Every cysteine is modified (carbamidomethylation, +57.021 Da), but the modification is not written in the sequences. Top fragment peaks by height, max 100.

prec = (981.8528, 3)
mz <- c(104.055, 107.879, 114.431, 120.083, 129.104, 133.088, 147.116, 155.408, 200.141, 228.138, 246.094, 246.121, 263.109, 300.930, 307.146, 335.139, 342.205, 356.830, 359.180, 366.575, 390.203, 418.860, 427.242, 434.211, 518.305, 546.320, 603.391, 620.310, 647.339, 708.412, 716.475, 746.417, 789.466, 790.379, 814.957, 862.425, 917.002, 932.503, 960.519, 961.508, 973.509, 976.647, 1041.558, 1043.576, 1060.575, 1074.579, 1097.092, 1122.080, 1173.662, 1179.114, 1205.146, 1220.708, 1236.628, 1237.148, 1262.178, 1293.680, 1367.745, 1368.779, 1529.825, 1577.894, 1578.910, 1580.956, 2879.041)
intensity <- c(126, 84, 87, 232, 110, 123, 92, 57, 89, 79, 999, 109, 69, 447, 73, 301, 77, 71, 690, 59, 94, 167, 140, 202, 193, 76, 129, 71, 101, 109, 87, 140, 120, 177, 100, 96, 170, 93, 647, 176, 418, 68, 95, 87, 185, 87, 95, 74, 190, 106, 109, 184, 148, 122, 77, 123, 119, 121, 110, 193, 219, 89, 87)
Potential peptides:
- MNLIDFQTQQM[Oxidation]PLFEDFLINTLKK | 99%
Mass error: +15.1 ppm | Cleavages seen: 13 of 23 | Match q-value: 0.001 | From protein: Farnesyl diphosphate synthase (CKN69_12615, A0A7Z8G3A2) | Residues: 1-24 | Protein's organism: Carnobacterium divergens | Observed mass: 2942.537 Da
Matched peaks: 104.06: imm M; 120.08: imm F; 129.10: y1-H2O; 147.12: y1; 246.09: b2; 342.21: int LID; 359.18: b3; 546.32: y9^2; 603.39: y5; 716.48: y6; 789.47: y13^2; 862.43: b7; 960.52: prec-CH4SO^3; 976.65: y8; 1041.56: y17^2; 1097.09: y18-NH3^2; 1179.11: y19^2; 1220.71: y10; 1236.63: y20^2; 1367.75: y11; 1577.89: y13; 1578.91: y13 iso1

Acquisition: The peptides result from digestion with trypsin. Acquisition: HCD on Q Exactive HF-X.